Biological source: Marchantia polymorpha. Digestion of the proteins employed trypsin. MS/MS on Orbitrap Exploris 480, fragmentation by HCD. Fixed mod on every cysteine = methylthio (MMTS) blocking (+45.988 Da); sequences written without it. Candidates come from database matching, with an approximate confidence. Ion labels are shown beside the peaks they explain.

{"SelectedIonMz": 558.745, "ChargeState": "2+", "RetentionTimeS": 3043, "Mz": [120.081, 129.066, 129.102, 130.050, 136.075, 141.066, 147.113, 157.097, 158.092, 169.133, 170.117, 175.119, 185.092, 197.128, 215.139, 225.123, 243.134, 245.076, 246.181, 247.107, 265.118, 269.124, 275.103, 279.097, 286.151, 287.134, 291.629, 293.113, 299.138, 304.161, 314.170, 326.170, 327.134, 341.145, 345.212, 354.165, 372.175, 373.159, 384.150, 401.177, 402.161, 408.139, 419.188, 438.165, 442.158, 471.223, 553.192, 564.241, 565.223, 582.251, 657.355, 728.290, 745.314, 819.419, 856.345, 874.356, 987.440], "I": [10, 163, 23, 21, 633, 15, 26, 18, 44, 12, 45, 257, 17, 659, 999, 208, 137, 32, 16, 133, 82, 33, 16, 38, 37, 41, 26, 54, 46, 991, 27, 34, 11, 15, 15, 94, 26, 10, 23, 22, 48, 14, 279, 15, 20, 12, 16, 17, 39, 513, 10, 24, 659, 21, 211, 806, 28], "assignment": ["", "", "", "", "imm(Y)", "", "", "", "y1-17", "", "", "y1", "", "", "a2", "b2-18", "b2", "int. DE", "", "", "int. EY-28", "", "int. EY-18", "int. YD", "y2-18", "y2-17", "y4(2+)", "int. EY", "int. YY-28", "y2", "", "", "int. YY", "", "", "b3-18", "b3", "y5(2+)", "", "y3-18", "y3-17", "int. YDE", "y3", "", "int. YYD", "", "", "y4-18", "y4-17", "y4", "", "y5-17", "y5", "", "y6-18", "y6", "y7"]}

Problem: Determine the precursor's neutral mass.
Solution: That works out to 1115.475 Da: (m/z − 1.00728) × 2.

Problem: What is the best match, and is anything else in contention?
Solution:
1) EIEYYDER | 0.99

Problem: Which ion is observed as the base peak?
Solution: The signal at m/z 215.139 is annotated a2: the first 2 residues (EI), charge 1+, minus CO.

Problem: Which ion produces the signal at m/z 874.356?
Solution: m/z 874.356: y6, the last 6 residues (EYYDER), charge 1+.

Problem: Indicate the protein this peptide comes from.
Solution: ENTH domain-containing protein (MARPO_0072s0094, A0A2R6WND7), residues 315 to 322.

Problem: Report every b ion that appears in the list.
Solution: b2 and b3.